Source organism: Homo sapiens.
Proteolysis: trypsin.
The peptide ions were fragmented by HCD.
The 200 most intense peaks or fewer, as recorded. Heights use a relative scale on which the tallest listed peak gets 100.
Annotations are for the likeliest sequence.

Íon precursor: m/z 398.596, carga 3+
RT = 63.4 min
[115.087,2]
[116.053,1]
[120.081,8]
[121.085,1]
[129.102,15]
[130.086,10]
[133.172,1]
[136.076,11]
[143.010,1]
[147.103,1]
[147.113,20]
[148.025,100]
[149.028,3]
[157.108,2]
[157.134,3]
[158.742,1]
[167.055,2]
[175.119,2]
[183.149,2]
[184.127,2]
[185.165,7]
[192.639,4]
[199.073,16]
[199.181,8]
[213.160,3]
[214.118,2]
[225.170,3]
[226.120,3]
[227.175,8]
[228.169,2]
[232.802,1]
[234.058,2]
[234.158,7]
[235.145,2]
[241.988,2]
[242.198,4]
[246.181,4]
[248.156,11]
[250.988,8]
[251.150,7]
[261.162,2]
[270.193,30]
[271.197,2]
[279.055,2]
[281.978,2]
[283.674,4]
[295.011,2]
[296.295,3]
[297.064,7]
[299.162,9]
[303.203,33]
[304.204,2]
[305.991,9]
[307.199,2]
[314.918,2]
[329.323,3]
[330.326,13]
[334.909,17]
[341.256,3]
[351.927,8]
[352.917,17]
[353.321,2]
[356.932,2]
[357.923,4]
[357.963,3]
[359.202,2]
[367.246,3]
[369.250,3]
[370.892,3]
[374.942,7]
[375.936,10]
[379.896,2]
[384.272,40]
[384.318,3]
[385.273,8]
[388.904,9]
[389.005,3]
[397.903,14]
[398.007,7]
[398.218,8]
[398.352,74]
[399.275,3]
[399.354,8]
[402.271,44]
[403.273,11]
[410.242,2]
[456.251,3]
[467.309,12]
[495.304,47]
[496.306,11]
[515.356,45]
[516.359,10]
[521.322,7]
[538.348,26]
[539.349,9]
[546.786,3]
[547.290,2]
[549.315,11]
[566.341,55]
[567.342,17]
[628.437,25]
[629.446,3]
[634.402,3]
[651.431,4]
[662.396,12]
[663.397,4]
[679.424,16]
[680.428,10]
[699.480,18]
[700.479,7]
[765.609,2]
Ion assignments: 129.102 (y1-H2O); 130.086 (y1-NH3); 147.113 (y1); 175.119 (b3-H2O 2+); 184.127 (b3 2+); 185.165 (int(IV-CO)); 199.181 (int(LI-CO)); 213.160 (int(IV)); 226.120 (int(PQ)); 227.175 (int(LI)); 228.169 (y2-H2O); 242.198 (a2); 246.181 (y2); 248.156 (b4 2+); 270.193 (b2); 271.197 (b2 iso1); 283.674 (b5 2+); 303.203 (y3); 304.204 (y3 iso1); 367.246 (b3); 369.250 (int(IVGV)); 402.271 (y4); 403.273 (y4 iso1); 410.242 (int(LPQA)); 467.309 (a4); 495.304 (b4); 496.306 (b4 iso1); 515.356 (y5); 516.359 (y5 iso1); 538.348 (a5); 539.349 (a5 iso1); 549.315 (b5-NH3); 566.341 (b5); 567.342 (b5 iso1); 628.437 (y6); 629.446 (y6 iso1); 651.431 (a6); 662.396 (b6-NH3); 663.397 (b6-NH3 iso1); 679.424 (b6); 680.428 (b6 iso1); 699.480 (y7); 700.479 (y7 iso1)
Candidates, best first:
  RLPQALIVGVK (secure, 99%)
Modifications: none | Elemental formula: C55H100N16O13 | Backbone bonds with an ion: 9 of 10 | Protein: Heparan sulfate glucosamine 3-O-sulfotransferase 2 (HS3ST2, Q9Y278) | Position in protein: 113-123 | Order taken from the database: R1-L2